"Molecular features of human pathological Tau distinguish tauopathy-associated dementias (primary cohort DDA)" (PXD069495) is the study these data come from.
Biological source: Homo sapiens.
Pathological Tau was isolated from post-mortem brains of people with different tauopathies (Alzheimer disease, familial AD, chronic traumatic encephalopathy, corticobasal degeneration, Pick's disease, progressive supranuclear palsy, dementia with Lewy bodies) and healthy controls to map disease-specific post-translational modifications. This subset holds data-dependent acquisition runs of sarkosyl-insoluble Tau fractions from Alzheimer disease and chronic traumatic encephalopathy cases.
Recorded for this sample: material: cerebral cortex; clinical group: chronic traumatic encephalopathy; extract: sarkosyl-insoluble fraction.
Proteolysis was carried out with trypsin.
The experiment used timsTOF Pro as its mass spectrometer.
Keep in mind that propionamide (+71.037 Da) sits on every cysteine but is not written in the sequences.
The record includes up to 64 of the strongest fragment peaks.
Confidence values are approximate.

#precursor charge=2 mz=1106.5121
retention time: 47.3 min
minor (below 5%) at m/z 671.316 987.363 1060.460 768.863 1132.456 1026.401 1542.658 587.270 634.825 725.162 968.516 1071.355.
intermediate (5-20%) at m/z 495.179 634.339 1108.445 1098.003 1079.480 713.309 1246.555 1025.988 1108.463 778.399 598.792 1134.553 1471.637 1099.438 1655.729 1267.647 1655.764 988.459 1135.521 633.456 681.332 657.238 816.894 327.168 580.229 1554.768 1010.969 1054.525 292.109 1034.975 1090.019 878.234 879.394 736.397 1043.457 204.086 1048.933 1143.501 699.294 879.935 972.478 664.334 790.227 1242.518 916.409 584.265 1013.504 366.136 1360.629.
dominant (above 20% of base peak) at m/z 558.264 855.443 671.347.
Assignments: {"558.26": "y5", "671.35": "y6 +L", "1134.55": "y10", "879.39": "y15(2+)", "327.17": "b3 +TPQ", "584.27": "b5 +QE", "713.31": "b6 +E", "1060.46": "b9-H2O", "1098.00": "p-NH3(2+)"}
Likeliest peptide: TPQQEETTYYQTALPGNDR, 0.90
Chemical formula: C94H142N26O36
Error: +0.7 ppm
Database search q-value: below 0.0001
Taxon: Homo sapiens